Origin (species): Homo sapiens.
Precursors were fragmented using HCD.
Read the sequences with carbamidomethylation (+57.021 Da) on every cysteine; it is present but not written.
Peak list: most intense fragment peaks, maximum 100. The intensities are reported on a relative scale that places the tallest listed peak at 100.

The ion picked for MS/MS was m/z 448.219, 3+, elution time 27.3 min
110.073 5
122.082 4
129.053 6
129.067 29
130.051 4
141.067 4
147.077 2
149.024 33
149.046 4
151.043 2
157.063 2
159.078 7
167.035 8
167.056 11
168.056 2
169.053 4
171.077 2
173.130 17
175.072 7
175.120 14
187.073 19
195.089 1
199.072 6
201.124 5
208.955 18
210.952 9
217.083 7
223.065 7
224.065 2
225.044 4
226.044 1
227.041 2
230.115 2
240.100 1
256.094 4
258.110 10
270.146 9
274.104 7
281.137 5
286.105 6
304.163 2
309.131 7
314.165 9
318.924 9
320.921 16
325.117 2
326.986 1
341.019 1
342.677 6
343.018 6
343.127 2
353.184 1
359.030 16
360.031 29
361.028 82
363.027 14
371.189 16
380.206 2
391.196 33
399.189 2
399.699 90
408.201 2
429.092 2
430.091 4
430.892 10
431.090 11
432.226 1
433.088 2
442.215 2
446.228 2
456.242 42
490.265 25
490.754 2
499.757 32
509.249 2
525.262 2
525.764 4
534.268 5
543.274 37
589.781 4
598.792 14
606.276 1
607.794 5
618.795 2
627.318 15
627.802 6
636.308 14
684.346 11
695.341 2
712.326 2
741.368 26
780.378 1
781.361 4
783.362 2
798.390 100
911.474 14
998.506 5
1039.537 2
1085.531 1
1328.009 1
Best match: AGQ[+0.9840]SSLGGGHVSER
Confidence: near certain, 99%
Could also be: nothing close
Theoretical neutral mass: 1341.6273 Da
Intensity explained: 61%
Bond coverage: 13 of 13
Measured neutral mass: 1341.635 Da
Explained peaks: immonium H at 110.073 | b2+ at 129.067 | int SS-CO at 147.077 | int SS-H2O at 157.063 | int GQ[+0.9840]-CO at 159.078 | int SL-CO at 173.130 | int SS at 175.072 | y1+ at 175.120 | int GQ[+0.9840] at 187.073 | int GH at 195.089 | int Q[+0.9840]S-H2O at 199.072 | int SL at 201.124 | int Q[+0.9840]S at 217.083 | a3+ at 230.115 | b3-H2O+ at 240.100 | int GQ[+0.9840]S-H2O at 256.094 | b3+ at 258.110 | int GQ[+0.9840]S at 274.104 | y2+ at 304.163 | int GGGH at 309.131 | y5++ at 314.165 | y6++ at 342.677 | y7++ at 371.189 | y3+ at 391.196 | y8++ at 399.699 | p-H2O+++ at 442.215 | y9++ at 456.242 | y4+ at 490.265 | y10-H2O++ at 490.754 | y10++ at 499.757 | y11-H2O++ at 534.268 | y11++ at 543.274 | y12-H2O++ at 598.792 | y12++ at 607.794 | y13++ at 636.308 | y6+ at 684.346 | y7+ at 741.368 | y8-H2O+ at 780.378 | y8-NH3+ at 781.361 | y8+ at 798.390 | y9+ at 911.474 | y10+ at 998.506 | y11+ at 1085.531